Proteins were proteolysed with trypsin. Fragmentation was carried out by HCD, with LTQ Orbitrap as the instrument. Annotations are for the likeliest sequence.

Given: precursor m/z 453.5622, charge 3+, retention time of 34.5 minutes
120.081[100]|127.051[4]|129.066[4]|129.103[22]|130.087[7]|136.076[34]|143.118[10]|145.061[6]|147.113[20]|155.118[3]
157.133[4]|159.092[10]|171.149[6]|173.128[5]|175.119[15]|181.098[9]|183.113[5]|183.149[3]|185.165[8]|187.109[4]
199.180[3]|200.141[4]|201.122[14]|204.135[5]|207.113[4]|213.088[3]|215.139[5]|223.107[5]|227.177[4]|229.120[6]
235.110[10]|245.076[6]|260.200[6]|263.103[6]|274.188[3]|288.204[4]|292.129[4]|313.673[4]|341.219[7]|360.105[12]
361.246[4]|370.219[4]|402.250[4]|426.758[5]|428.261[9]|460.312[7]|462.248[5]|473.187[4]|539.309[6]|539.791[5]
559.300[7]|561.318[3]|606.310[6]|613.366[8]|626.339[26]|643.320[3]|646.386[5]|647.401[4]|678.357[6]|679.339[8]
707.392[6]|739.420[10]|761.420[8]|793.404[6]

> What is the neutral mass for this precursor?
That works out to 1357.665 Da: (m/z − 1.00728) × 3.

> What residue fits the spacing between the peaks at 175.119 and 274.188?
Spacing 99.069 -> valine (V), residue mass 99.068.

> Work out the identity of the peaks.
y1 (175.119), y2 (274.188), y3 (402.250), y4 (539.309), y5 (626.339), y5²⁺ (313.673), y6 (739.420), y6²⁺ (370.219), y7²⁺ (426.758), y10²⁺ (606.310), b2 (263.103), y9-H2O²⁺ (539.791), a2 (235.110), DDE internal (360.105), DDEL internal (473.187), F immonium (120.081)

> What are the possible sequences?
FDDELISHQVR (high, 99%)

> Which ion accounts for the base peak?
You are looking at F immonium at m/z 120.081, which corresponds to the immonium ion of phenylalanine.